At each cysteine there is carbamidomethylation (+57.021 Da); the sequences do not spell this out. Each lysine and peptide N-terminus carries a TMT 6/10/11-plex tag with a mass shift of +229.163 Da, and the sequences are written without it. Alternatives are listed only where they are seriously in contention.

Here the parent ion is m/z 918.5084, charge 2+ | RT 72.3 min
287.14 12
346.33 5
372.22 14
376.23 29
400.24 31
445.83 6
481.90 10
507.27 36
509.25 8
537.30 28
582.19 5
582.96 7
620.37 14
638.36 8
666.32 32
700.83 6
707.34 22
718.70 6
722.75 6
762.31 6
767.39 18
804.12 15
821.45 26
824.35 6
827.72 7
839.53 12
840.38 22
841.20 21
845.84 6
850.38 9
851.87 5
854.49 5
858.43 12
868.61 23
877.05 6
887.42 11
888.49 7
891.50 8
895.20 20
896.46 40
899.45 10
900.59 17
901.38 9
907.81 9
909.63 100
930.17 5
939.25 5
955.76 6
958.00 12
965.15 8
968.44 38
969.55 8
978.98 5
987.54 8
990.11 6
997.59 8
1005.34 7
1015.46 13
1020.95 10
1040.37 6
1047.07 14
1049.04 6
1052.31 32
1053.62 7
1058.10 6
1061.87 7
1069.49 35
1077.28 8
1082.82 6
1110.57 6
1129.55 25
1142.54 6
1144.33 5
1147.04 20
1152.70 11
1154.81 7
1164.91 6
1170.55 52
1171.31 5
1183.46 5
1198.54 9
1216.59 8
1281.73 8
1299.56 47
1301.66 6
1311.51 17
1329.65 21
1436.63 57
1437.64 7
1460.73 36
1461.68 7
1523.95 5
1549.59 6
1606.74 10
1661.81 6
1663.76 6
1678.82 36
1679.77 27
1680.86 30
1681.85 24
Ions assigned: 287.14 b1 | 372.22 a2 | 376.23 y1 | 400.24 b2 | 507.27 y2 | 509.25 a3 | 537.30 b3 | 620.37 y3 | 638.36 a4 | 666.32 b4 | 707.34 y4 | 767.39 b5 | 821.45 y5 | 850.38 b6-H2O | 909.63 precursor-H2O²⁺ | 968.44 y6 | 969.55 y6 iso1 | 987.54 a7 | 997.59 b7-H2O | 1015.46 b7 | 1069.49 y7 | 1129.55 b8 | 1170.55 y8 | 1198.54 b9-H2O | 1216.59 b9 | 1281.73 y9-H2O | 1299.56 y9 | 1301.66 a10 | 1329.65 b10 | 1436.63 y10 | 1437.64 y10 iso1 | 1460.73 b11 | 1461.68 b11 iso1
Top candidate: GIHETTFNSIMK - very high, 99%
Mods: only the fixed ones; Monoisotopic mass: 1835.0017 Da; Explained intensity: 52%; Backbone bonds with an ion: 11 of 11; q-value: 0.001; Specificity: one end was not made by the enzyme

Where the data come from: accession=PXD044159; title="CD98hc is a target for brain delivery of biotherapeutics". Organism(s): Homo sapiens. The protease here was trypsin. MS/MS on Orbitrap Fusion, fragmentation by CID. Low-resolution MS/MS; allow 0.5 m/z on fragment masses.